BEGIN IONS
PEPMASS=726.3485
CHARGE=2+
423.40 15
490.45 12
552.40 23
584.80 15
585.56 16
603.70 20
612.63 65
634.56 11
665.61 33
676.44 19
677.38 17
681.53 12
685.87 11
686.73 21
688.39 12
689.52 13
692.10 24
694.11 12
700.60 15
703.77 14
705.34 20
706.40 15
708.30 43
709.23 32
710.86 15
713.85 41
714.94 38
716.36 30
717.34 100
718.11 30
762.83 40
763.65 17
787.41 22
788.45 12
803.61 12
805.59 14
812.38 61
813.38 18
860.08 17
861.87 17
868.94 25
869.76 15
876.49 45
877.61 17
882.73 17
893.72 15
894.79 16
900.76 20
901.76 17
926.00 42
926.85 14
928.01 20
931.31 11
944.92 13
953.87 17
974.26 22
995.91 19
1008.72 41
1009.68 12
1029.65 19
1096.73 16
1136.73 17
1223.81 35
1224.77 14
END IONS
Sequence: DLSQDDILEFEK
Confidence: high, 99%
Also possible: none found
PTMs: none; Molecular formula: C63H98N14O25; Precursor mass error: -0.2 ppm; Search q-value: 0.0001; Species: Selaginella moellendorffii; Measured neutral mass: 1450.682 Da; Residues whose order the peaks leave open: D1-L2, D6-I7, F10-K12
Labelled peaks:
m/z 423.40: y3
m/z 552.40: y4
m/z 612.63: y10++
m/z 665.61: y5
m/z 717.34: precursor-H2O++
m/z 787.41: b7
m/z 788.45: b7 M+1
m/z 893.72: y7
m/z 900.76: b8
m/z 1008.72: y8
m/z 1009.68: y8 M+1
m/z 1029.65: b9
m/z 1136.73: y9
m/z 1223.81: y10
m/z 1224.77: y10 M+1

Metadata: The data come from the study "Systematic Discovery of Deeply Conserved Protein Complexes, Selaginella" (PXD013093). The sample was obtained from Selaginella moellendorffii. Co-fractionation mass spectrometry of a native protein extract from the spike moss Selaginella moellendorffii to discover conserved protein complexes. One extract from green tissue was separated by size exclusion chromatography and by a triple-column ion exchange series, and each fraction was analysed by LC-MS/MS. The sample: run type: fraction series; material: green tissue; extract: native protein extract, size exclusion chromatography; fraction: SEC fraction 20. Protein digestion was performed with trypsin. The instrument in this experiment was Orbitrap Fusion Lumos. MS2 resolution: low (0.5 m/z tolerance).